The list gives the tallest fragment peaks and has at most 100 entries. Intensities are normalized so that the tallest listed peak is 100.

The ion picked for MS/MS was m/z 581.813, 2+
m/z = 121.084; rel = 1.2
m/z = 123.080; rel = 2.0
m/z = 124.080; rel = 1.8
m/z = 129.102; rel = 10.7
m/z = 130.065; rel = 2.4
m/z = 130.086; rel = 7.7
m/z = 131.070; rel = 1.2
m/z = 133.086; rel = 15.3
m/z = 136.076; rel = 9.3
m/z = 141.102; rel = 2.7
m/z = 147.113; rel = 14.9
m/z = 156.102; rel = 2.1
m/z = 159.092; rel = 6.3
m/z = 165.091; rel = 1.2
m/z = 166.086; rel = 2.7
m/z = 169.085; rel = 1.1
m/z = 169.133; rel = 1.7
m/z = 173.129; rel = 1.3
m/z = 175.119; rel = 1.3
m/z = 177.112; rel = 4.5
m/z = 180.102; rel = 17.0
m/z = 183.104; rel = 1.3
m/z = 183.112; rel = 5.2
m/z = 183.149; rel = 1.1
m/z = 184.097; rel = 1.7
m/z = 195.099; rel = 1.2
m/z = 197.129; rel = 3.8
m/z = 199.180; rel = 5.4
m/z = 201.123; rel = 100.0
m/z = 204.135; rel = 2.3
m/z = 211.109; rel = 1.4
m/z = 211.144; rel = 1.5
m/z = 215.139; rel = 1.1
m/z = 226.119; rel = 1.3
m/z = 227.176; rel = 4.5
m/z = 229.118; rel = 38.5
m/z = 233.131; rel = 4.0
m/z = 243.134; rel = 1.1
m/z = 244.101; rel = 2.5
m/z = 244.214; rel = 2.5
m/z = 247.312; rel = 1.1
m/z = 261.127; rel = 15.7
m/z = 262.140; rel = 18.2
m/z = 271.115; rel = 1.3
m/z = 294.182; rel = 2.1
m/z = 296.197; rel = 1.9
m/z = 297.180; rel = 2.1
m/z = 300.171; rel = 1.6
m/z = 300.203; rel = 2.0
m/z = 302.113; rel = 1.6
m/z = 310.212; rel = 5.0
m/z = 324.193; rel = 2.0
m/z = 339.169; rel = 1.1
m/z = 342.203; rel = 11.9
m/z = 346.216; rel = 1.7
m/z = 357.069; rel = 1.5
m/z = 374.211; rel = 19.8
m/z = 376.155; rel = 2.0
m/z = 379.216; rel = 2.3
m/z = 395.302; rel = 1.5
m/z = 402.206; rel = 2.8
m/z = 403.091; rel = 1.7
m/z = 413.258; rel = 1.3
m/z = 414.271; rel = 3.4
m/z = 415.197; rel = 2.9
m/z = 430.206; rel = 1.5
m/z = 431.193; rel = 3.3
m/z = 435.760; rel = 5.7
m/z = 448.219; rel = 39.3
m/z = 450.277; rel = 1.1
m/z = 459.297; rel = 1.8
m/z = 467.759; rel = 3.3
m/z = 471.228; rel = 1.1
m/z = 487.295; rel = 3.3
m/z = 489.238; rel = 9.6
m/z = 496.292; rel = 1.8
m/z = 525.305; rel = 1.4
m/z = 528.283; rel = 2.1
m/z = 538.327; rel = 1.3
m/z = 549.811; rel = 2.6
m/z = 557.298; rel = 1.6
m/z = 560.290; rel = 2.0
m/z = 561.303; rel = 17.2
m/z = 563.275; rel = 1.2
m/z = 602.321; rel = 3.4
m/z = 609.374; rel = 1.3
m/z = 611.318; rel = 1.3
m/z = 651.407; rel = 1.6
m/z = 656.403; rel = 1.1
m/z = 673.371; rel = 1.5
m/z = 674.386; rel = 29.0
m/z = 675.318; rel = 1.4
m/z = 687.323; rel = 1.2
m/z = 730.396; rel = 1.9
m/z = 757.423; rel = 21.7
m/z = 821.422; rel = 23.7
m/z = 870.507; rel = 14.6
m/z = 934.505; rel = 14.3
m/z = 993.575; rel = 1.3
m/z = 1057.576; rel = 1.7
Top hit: DLLM[+15.9949]LIWDK
Confidence: secure, 99%
PTMs: oxidation on M4 | Elemental formula: C54H87N11O15S | Monoisotopic mass: 1161.6104 Da | Bonds covered: 7 of 8 | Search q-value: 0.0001 | Species: Entamoeba histolytica | Order not fixed by the main ion series: D1-L2
Fragment annotation: 129.102 [y1-H2O]; 130.086 [y1-NH3]; 147.113 [y1]; 159.092 [imm(W)]; 199.180 [internal-LL-CO]; 201.123 [a2]; 211.109 [b2-H2O]; 227.176 [internal-LL]; 229.118 [b2]; 233.131 [internal-LM[+15.9949]-CO]; 261.127 [internal-LM[+15.9949]]; 262.140 [y2]; 300.171 [internal-IW]; 302.113 [internal-WD]; 324.193 [b3-H2O]; 342.203 [b3]; 374.211 [internal-LLM[+15.9949]]; 402.206 [y6-H2O²⁺]; 413.258 [internal-LIW]; 415.197 [internal-IWD]; 430.206 [y3-H2O]; 431.193 [y3-NH3]; 435.760 [y7-CH4SO²⁺]; 448.219 [y3]; 467.759 [y7²⁺]; 471.228 [b4-H2O]; 487.295 [internal-LLM[+15.9949]L]; 489.238 [b4]; 528.283 [internal-LIWD]; 538.327 [b5-CH4SO]; 549.811 [precursor-CH4SO²⁺]; 560.290 [internal-M[+15.9949]LIW]; 561.303 [y4]; 602.321 [b5]; 651.407 [b6-CH4SO]; 674.386 [y5]; 757.423 [y6-CH4SO]; 821.422 [y6]; 870.507 [y7-CH4SO]; 934.505 [y7]

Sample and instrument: Sample organism: Entamoeba histolytica HM-1:IMSS. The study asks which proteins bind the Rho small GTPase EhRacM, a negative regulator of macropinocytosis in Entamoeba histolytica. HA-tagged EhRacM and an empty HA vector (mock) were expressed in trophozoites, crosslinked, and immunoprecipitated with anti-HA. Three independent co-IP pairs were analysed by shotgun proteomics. DSP crosslinking, anti-HA agarose immunoprecipitation, HA-peptide elution; SP3 cleanup, reduction/alkylation, on-bead trypsin digestion; nanoLC C18 reverse-phase, Orbitrap Fusion Lumos DDA with HCD; Mascot/Scaffold search. Conditions of this sample: strain: HM-1:IMSS; material: trophozoites; genotype: empty vector (pEhEx-HA mock); treatment: DSP crosslinking; medium: BIS medium; extract: anti-HA co-immunoprecipitation eluate. Cleavage enzyme: trypsin. Acquisition instrument: Orbitrap Fusion Lumos.